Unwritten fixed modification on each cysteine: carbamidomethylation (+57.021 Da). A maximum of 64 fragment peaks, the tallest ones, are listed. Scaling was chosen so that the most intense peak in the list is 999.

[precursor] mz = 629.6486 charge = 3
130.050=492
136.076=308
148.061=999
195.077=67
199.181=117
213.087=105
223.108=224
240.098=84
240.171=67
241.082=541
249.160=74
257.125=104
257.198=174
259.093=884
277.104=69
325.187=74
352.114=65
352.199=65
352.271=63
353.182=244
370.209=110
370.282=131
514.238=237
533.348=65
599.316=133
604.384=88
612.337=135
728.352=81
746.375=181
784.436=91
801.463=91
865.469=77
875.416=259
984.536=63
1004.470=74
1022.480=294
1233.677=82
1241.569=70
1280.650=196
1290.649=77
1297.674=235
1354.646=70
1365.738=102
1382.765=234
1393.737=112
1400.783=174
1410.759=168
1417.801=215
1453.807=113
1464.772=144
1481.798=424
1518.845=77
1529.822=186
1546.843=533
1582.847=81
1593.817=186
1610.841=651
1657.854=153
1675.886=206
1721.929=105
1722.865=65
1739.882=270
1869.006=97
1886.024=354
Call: KKLYANM(ox)FERLAEEE, probability 0.99
Elemental formula: C83H131N21O27S
Calculated monoisotopic mass: 1885.9244 Da
Precursor error: -0.2 ppm
Bond coverage: 12 of 14
Peak assignments:
m/z 148.061: y1
m/z 259.093: y2-H2O
m/z 1610.841: b13
m/z 1546.843: b13-CH4SO
m/z 130.050: y1-H2O
m/z 1481.798: b12
m/z 136.076: imm(Y)
m/z 1022.480: y8
m/z 1739.882: b14
m/z 875.416: y7
m/z 1297.674: b10
m/z 1382.765: a11
m/z 1417.801: b12-CH4SO
m/z 1675.886: b14-CH4SO
m/z 1280.650: b10-NH3
m/z 1593.817: b13-NH3
m/z 746.375: y6
m/z 257.198: b2
m/z 1410.759: b11
m/z 1464.772: b12-NH3
m/z 370.282: b3
m/z 1453.807: a12
m/z 1393.737: b11-NH3
m/z 801.463: b7-CH4SO
m/z 604.384: b5
m/z 1233.677: b10-CH4SO
m/z 1582.847: a13
m/z 728.352: y6-H2O
m/z 865.469: b7
m/z 1004.470: y8-H2O
m/z 277.104: y2
m/z 240.171: b2-NH3
m/z 533.348: b4
m/z 1722.865: b14-NH3
m/z 352.271: b3-H2O

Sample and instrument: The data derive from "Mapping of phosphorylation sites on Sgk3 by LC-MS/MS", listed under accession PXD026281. In terms of species, the sample is from Homo sapiens. Experimental condition: strain: HEK 293T cells (expression host); material: purified recombinant Sgk3 protein; extract: GluC digest. enzyme=Glu-C. Instrument | Q Exactive. Fragments with a clear isotope pattern were recalculated as singly charged ions.